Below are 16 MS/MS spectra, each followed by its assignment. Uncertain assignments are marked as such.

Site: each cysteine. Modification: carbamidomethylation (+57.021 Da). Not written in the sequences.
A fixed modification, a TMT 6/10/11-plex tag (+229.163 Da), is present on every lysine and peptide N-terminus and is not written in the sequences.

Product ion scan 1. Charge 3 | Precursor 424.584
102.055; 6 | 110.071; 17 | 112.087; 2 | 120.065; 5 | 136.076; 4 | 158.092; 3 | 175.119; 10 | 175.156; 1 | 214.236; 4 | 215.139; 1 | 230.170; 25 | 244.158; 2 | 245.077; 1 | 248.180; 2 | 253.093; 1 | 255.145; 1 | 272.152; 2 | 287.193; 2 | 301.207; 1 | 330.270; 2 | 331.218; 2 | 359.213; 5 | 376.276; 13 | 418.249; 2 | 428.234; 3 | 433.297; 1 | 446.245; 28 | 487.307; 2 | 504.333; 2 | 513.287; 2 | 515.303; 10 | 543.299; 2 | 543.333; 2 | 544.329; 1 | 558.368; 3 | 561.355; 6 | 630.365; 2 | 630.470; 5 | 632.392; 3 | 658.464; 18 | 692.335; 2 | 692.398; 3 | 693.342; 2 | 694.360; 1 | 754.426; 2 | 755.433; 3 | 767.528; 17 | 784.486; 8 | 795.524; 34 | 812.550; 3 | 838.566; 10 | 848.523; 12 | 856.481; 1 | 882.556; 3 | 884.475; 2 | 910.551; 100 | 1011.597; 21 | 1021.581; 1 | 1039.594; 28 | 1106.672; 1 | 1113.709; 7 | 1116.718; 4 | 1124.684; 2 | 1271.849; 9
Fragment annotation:
376.276,y1
504.333,y2
561.355,y3
632.392,y4
359.213,b1
446.245,b2
543.299,b3
487.307,y2-NH3
244.158,y2-NH3²⁺
544.329,y3-NH3
428.234,b2-H2O
331.218,a1
418.249,a2
515.303,a3
102.055,imm. E
230.170,cleaved tag
Proposed sequence: ESPPAGQK (near certain)
Calculated monoisotopic mass: 1270.7287 Da | Bond coverage: 7 of 7 | Protein match: Rap1 GTPase-activating protein 1 (RAP1GAP, P47736)

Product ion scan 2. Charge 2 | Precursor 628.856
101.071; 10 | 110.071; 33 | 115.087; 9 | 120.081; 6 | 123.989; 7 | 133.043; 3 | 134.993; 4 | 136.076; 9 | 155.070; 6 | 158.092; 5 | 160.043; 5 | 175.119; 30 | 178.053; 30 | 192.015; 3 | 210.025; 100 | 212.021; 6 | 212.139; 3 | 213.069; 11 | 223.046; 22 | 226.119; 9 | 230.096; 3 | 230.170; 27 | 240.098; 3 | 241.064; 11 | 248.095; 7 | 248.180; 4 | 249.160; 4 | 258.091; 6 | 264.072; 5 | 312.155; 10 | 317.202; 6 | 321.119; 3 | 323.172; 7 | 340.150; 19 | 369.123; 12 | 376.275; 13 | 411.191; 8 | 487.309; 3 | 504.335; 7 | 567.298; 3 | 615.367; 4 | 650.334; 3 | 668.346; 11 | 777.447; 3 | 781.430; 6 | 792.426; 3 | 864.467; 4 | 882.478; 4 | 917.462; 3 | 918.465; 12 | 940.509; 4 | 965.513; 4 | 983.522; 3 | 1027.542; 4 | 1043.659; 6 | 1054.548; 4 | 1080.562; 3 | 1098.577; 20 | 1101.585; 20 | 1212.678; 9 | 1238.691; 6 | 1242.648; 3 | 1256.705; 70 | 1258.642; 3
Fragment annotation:
175.119,y1
777.447,y7
940.509,y8
317.202,b1
567.298,b3
668.346,b4
781.430,b5
882.478,b6
983.522,b7
158.092,y1-NH3
650.334,b4-H2O
864.467,b6-H2O
965.513,b7-H2O
1256.705,p
136.076,imm. Y
230.170,cleaved tag
Proposed sequence: SYSTLTTVR (very likely)
Calculated monoisotopic mass: 1255.6975 Da | Bond coverage: 8 of 8 | Protein match: Nectin-4 (NECTIN4, Q96NY8)

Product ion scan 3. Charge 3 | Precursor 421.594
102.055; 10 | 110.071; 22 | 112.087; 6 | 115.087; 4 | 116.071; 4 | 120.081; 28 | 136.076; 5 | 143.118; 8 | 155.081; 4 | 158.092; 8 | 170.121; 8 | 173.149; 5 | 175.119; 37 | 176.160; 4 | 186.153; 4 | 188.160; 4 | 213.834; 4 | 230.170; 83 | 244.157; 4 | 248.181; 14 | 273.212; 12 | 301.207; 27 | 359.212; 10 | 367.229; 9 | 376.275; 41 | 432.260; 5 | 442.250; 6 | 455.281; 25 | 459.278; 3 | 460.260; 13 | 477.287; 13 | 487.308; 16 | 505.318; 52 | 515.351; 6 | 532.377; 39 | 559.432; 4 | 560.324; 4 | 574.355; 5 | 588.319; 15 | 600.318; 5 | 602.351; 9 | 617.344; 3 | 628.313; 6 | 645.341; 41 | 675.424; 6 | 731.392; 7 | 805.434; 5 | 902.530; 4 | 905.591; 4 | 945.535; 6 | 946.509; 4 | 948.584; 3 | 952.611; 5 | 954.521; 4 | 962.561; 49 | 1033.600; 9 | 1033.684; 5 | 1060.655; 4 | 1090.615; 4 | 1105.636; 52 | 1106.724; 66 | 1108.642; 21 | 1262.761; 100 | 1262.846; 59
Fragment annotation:
175.119,y1
532.377,y2
962.561,y6
301.207,b1
455.281,b3
602.351,b4
731.392,b5
158.092,y1-NH3
515.351,y2-NH3
945.535,y6-NH3
273.212,a1
574.355,a4
1262.761,p
102.055,imm. E
112.087,imm. R-NH3
120.081,imm. F
230.170,cleaved tag
Proposed sequence: APGFEKR (very likely)
Calculated monoisotopic mass: 1261.7549 Da | Bond coverage: 5 of 6 | Protein match: Ketosamine-3-kinase (FN3KRP, Q9HA64)

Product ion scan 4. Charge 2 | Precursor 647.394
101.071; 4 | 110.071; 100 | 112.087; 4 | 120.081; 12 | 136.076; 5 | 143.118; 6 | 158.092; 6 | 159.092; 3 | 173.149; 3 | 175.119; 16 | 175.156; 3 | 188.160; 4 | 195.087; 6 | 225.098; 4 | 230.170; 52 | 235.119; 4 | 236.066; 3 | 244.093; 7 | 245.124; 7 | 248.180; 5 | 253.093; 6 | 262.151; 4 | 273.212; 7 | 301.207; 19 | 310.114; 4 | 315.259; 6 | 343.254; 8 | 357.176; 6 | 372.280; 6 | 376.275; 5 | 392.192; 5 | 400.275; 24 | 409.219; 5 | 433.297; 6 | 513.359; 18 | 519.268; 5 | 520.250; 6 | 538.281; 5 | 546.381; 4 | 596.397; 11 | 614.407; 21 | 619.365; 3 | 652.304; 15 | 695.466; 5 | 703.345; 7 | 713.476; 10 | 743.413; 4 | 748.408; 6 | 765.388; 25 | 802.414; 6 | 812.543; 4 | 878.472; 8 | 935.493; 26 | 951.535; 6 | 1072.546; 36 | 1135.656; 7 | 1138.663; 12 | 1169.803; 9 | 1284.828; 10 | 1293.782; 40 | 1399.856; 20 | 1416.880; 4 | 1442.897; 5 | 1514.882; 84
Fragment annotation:
376.275,y1
433.297,y2
546.381,y3
951.535,y6
343.254,b1
619.365,b3
748.408,b4
315.259,a1
1293.782,p
120.081,imm. F
230.170,cleaved tag
Proposed sequence: LFEELGK (very likely)
Calculated monoisotopic mass: 1292.7746 Da | Bond coverage: 5 of 6

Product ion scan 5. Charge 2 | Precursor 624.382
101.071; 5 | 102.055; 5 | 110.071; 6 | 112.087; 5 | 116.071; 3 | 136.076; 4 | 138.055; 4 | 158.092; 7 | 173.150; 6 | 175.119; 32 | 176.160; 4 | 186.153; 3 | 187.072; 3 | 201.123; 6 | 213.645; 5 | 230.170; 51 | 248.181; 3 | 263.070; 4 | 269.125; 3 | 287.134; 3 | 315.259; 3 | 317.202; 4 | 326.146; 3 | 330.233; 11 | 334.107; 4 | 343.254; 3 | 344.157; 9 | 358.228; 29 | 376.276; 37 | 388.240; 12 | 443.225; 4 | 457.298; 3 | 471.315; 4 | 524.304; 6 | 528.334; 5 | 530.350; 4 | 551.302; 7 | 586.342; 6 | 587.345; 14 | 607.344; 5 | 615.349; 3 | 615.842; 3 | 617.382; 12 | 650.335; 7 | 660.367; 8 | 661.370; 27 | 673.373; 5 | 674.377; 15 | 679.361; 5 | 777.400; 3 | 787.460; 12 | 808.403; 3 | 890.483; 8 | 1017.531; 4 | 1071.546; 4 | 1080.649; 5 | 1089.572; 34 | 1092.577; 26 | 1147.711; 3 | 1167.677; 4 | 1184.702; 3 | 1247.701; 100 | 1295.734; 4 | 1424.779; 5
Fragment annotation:
376.276,y1
607.344,y3
343.254,b1
457.298,b2
528.334,b3
315.259,a1
230.170,cleaved tag
Proposed sequence: LNAICAK (very likely)
Calculated monoisotopic mass: 1246.7473 Da | Bond coverage: 5 of 6 | Protein match: Zinc finger protein castor homolog 1 (CASZ1, Q86V15)

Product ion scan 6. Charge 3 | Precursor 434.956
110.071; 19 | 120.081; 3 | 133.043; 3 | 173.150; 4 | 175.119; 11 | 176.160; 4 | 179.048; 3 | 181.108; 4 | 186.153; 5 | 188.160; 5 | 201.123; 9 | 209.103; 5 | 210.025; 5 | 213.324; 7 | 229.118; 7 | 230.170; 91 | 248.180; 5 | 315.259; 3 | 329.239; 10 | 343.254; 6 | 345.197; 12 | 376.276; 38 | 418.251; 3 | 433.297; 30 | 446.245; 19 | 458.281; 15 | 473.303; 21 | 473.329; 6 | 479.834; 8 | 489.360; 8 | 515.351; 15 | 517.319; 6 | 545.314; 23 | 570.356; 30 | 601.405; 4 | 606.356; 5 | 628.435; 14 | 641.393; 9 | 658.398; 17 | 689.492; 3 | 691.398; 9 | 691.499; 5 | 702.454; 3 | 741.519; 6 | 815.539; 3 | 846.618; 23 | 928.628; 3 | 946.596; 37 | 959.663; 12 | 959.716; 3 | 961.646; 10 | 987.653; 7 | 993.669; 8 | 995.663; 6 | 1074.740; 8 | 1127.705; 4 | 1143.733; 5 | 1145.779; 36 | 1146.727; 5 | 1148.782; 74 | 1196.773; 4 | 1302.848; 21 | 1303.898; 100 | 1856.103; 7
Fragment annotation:
376.276,y1
479.834,y6²⁺
345.197,b1
446.245,b2
545.314,b3
658.398,b4
515.351,y2-NH3
628.435,y3-NH3
741.519,y4-NH3
418.251,a2
517.319,a3
1302.848,p
230.170,cleaved tag
Proposed sequence: DTVLLRK (very likely)
Calculated monoisotopic mass: 1301.8437 Da | Bond coverage: 5 of 6 | Protein match: Dipeptidyl peptidase 3 (DPP3, Q9NY33)

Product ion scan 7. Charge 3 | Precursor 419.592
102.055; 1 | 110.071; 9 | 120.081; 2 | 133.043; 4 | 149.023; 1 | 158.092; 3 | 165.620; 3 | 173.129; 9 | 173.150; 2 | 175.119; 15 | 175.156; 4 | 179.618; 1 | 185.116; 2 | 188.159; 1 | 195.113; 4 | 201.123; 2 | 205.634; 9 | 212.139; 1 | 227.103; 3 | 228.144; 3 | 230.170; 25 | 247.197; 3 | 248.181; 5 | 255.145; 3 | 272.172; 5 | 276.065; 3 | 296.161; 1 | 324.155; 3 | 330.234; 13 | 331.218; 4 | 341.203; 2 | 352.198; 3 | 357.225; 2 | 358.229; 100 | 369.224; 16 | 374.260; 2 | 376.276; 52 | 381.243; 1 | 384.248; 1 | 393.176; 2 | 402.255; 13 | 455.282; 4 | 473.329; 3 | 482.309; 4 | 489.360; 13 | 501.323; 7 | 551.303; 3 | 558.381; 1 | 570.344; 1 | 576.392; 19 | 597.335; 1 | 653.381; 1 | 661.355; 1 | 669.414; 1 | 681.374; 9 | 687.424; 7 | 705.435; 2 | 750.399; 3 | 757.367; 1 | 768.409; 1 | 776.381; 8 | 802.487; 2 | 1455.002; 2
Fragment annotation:
376.276,y1
489.360,y2
576.392,y3
705.435,y4
802.487,y5
358.229,b1
455.282,b2
681.374,b4
768.409,b5
558.381,y3-H2O
687.424,y4-H2O
750.399,b5-H2O
330.234,a1
653.381,a4
173.129,internal SL-CO
195.113,internal PP
201.123,internal SL
227.103,internal PE
324.155,internal PPE
102.055,imm. E
230.170,cleaved tag
Proposed sequence: QPPESLK (near certain)
Calculated monoisotopic mass: 1255.7542 Da | Bond coverage: 6 of 6 | Protein match: NADH dehydrogenase [ubiquinone] iron-sulfur protein 3, mitochondrial (NDUFS3, O75489)

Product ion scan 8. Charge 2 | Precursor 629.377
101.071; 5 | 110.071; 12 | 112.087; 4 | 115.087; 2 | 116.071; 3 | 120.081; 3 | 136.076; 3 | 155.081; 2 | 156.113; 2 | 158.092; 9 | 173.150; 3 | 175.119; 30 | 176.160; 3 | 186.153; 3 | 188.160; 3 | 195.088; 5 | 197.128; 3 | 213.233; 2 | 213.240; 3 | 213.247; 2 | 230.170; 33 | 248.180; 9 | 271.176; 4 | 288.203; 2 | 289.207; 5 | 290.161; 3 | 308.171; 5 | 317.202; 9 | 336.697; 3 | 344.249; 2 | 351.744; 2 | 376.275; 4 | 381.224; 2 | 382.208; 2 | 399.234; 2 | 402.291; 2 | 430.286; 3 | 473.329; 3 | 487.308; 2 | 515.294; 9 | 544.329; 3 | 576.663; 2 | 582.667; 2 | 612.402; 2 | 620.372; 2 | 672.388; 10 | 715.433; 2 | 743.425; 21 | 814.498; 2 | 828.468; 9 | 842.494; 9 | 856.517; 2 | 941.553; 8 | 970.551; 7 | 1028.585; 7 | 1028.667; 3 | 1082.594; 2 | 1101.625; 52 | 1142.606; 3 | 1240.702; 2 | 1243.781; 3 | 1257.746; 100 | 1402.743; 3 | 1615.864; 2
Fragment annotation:
175.119,y1
288.203,y2
828.468,y8
941.553,y9
317.202,b1
430.286,b2
487.308,b3
544.329,b4
672.388,b5
743.425,b6
842.494,b7
970.551,b8
158.092,y1-NH3
271.176,y2-NH3
399.234,y3-NH3
289.207,a1
402.291,a2
715.433,a6
814.498,a7
620.372,p-H2O²⁺
1257.746,p
101.071,imm. Q
112.087,imm. R-NH3
230.170,cleaved tag
Proposed sequence: SLGGQAVQIR (near certain)
Calculated monoisotopic mass: 1256.7404 Da | Bond coverage: 9 of 9 | Protein match: Scinderin (SCIN, Q9Y6U3)

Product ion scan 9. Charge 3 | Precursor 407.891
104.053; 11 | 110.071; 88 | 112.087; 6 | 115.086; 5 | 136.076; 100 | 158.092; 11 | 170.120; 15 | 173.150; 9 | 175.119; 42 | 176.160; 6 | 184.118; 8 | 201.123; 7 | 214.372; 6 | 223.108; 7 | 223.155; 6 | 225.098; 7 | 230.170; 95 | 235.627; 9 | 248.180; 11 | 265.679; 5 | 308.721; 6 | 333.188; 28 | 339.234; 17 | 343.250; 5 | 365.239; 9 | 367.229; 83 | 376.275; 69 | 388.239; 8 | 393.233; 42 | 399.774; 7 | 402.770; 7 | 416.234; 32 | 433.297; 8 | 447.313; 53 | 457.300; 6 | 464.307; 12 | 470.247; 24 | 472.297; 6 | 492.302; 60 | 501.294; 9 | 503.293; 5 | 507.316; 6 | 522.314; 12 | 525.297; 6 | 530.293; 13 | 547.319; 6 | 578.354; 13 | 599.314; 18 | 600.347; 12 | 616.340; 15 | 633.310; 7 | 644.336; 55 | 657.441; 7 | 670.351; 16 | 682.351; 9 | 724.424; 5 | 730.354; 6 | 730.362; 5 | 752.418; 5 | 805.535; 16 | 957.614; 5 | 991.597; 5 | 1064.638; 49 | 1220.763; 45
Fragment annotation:
175.119,y1
333.188,y3
470.247,y4
235.627,y4²⁺
633.310,y5
730.362,y6
393.233,b1
492.302,b2
752.418,b4
158.092,y1-NH3
365.239,a1
464.307,a2
724.424,a4
110.071,imm. H
112.087,imm. R-NH3
136.076,imm. Y
230.170,cleaved tag
Proposed sequence: YVPYHSAR (near certain)
Calculated monoisotopic mass: 1220.6505 Da | Bond coverage: 6 of 7 | Protein match: Protein FAM135A (FAM135A, Q9P2D6)

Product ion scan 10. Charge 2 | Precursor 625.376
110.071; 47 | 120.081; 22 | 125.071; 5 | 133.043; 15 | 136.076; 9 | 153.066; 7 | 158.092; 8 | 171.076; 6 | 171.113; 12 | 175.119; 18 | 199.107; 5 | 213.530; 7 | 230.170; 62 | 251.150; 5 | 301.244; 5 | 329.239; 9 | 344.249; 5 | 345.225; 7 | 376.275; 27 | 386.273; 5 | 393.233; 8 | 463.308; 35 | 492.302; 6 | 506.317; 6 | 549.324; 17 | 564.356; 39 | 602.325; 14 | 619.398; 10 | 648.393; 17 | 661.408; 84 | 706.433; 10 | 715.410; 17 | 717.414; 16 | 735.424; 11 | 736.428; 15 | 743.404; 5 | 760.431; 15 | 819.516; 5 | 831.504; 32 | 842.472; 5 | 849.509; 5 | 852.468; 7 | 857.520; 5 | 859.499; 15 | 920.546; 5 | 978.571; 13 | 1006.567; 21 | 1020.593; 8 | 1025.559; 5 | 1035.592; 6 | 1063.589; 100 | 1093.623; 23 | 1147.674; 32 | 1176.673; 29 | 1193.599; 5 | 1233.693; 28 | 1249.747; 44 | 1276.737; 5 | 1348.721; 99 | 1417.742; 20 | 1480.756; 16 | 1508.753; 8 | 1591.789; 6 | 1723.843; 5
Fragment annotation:
175.119,y1
857.520,y8
393.233,b1
506.317,b2
619.398,b3
706.433,b4
819.516,b5
158.092,y1-NH3
1249.747,p
136.076,imm. Y
230.170,cleaved tag
Proposed sequence: YLLSLAGQR (very likely)
Calculated monoisotopic mass: 1248.7393 Da | Bond coverage: 6 of 8 | Protein match: Telomerase protein component 1 (TEP1, Q99973)

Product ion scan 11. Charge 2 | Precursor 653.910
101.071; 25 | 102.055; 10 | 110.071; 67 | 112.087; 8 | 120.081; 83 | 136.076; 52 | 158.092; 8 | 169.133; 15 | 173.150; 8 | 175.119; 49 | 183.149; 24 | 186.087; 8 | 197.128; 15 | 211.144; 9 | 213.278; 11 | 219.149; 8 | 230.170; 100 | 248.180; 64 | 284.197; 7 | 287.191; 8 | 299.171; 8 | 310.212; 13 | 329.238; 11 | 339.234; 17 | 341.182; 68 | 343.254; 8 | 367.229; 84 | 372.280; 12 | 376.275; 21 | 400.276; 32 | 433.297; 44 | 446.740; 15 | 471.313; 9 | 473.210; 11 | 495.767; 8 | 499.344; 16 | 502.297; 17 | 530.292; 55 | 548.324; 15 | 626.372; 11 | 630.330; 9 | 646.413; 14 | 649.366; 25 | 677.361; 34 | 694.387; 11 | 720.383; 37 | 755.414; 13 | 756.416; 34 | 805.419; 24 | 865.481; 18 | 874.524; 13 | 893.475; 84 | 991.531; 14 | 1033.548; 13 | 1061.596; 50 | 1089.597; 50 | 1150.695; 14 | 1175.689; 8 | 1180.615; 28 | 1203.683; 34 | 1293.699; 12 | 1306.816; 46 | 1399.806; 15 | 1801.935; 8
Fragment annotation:
376.275,y1
433.297,y2
548.324,y3
343.254,b1
646.413,b4
874.524,b6
1306.816,p
120.081,imm. F
230.170,cleaved tag
Proposed sequence: LVFGIDGK (toss-up); or LVFGIGDK (long shot)
Two adjacent residues could be the other way round.

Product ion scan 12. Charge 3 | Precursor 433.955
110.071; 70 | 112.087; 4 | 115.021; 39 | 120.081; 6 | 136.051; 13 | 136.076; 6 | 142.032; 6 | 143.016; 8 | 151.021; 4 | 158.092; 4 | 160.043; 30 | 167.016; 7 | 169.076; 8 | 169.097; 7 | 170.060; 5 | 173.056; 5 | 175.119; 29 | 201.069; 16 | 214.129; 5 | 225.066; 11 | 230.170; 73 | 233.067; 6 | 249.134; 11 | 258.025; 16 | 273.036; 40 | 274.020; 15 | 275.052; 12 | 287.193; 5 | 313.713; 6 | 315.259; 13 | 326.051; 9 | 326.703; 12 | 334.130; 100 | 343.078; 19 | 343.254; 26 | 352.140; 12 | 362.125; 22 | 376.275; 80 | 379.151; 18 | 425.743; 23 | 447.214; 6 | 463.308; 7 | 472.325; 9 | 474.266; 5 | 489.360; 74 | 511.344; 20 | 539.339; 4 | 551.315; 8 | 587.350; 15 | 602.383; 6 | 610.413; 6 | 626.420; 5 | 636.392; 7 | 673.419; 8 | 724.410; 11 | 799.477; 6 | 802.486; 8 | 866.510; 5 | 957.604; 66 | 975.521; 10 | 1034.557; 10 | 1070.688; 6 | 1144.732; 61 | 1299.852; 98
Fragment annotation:
175.119,y1
957.604,y7
343.254,b1
511.344,b3
610.413,b4
158.092,y1-NH3
602.383,y3-NH3
673.419,y4-NH3
315.259,a1
1299.852,p
112.087,imm. R-NH3
230.170,cleaved tag
Proposed sequence: LPAVASKR (very likely)
Calculated monoisotopic mass: 1298.8440 Da | Bond coverage: 4 of 7 | Protein match: Phosphoribosylformylglycinamidine synthase (PFAS, O15067)

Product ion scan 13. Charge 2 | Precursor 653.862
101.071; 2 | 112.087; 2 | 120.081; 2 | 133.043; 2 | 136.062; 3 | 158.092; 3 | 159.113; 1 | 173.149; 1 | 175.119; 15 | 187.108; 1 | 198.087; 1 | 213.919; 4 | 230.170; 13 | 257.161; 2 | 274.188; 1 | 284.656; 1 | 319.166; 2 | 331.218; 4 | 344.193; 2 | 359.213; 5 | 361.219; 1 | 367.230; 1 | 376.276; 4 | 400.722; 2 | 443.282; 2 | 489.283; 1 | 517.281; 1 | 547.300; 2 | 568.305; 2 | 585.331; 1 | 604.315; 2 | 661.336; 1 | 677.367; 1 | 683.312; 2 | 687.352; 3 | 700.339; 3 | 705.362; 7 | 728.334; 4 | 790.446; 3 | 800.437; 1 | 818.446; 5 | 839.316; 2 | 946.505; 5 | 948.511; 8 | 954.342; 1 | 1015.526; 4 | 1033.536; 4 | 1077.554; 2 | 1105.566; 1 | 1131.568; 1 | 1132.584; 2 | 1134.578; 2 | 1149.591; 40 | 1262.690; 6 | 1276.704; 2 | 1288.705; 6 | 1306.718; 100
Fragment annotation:
175.119,y1
274.188,y2
361.219,y3
489.283,y4
790.446,y7
948.511,y9
359.213,b1
517.281,b3
604.315,b4
705.362,b5
818.446,b6
946.505,b7
1033.536,b8
158.092,y1-NH3
257.161,y2-NH3
344.193,y3-NH3
585.331,y5-NH3
687.352,b5-H2O
800.437,b6-H2O
1015.526,b8-H2O
331.218,a1
677.367,a5
1306.718,p
101.071,imm. Q
112.087,imm. R-NH3
230.170,cleaved tag
Proposed sequence: EGTSTLQSVR (near certain)
Calculated monoisotopic mass: 1305.7091 Da | Bond coverage: 8 of 9 | Protein match: Sorting nexin-11 (SNX11, Q9Y5W9)

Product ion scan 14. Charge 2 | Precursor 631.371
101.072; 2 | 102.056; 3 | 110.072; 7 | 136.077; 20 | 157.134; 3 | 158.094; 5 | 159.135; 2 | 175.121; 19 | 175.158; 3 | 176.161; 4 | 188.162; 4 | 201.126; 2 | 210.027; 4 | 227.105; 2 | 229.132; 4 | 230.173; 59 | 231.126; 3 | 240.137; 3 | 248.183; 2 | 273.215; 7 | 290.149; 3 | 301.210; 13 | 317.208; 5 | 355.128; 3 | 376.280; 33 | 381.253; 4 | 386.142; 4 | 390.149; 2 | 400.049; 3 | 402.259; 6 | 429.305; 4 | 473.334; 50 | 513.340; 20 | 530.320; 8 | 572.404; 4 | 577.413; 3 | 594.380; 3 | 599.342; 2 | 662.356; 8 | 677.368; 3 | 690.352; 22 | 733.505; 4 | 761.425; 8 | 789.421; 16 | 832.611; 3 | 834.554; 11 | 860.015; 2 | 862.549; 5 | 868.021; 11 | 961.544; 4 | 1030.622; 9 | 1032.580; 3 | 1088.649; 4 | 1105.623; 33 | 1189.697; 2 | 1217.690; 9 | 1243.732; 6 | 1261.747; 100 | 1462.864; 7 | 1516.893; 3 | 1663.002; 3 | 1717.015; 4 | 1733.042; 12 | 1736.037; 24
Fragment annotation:
376.280,y1
473.334,y2
572.404,y3
961.544,y6
301.210,b1
402.259,b2
530.320,b3
690.352,b4
789.421,b5
273.215,a1
662.356,a4
761.425,a5
1261.747,p
390.149,internal TQC
101.072,imm. Q
230.173,cleaved tag
Proposed sequence: ATQCVPK (near certain)
Calculated monoisotopic mass: 1260.7266 Da | Bond coverage: 6 of 6 | Protein match: GrpE protein homolog 1, mitochondrial (GRPEL1, Q9HAV7)

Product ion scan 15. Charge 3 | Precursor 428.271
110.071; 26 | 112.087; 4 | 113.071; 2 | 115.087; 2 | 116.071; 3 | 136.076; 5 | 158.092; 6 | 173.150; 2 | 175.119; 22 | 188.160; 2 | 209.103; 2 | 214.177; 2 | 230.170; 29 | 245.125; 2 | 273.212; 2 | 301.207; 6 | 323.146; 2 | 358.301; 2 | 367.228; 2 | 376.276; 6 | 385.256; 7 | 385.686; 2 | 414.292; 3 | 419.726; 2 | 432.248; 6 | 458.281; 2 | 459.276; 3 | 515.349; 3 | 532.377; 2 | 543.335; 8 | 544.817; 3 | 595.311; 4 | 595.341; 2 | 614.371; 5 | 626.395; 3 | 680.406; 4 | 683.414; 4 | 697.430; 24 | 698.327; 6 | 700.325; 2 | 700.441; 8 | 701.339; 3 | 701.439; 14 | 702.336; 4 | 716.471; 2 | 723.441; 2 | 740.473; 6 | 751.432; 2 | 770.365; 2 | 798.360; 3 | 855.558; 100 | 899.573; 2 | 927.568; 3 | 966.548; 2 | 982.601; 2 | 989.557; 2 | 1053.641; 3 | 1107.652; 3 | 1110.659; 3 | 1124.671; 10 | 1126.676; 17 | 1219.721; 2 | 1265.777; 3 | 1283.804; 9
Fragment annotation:
175.119,y1
532.377,y2
740.473,y4
982.601,y6
301.207,b1
414.292,b2
543.335,b3
614.371,b4
751.432,b5
158.092,y1-NH3
723.441,y4-NH3
273.212,a1
110.071,imm. H
112.087,imm. R-NH3
230.170,cleaved tag
Proposed sequence: ALEAHKR (near certain)
Calculated monoisotopic mass: 1281.7923 Da | Bond coverage: 6 of 6 | Protein match: Serine/threonine-protein phosphatase 2A 56 kDa regulatory subunit delta isoform (PPP2R5D, Q14738)

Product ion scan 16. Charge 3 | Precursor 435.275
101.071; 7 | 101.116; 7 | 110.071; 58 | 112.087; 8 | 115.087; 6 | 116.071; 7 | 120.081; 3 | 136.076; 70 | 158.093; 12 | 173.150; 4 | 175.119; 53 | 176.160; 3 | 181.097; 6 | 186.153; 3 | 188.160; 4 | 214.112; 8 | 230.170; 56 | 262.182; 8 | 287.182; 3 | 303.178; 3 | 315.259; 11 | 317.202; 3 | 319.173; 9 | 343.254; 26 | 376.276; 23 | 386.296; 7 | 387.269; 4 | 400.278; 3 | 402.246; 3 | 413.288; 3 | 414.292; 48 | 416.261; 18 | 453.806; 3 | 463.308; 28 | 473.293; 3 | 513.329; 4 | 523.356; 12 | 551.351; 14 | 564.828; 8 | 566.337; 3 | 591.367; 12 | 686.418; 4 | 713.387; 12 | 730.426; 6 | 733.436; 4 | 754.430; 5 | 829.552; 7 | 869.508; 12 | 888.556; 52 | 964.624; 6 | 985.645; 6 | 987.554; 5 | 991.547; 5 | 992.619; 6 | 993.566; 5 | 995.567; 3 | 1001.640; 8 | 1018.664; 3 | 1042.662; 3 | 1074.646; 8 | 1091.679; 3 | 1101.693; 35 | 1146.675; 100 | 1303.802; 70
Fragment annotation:
175.119,y1
303.178,y2
416.261,y3
317.202,b1
387.269,b3²⁺
888.556,b4
1001.640,b5
158.093,y1-NH3
1303.802,p
101.071,imm. Q
112.087,imm. R-NH3
230.170,cleaved tag
Proposed sequence: SVKDLQR (very likely)
Calculated monoisotopic mass: 1302.8025 Da | Bond coverage: 5 of 6

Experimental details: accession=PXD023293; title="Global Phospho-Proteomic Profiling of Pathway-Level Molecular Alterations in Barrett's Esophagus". The sample comes from Homo sapiens. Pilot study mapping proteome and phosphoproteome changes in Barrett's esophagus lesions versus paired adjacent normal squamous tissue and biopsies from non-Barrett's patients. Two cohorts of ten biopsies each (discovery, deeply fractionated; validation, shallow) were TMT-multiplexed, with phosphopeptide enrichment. Protease used: trypsin. Measurements were performed with Q Exactive HF-X as the instrument. Where isotope peaks gave a fragment's charge, it was converted to its singly charged m/z.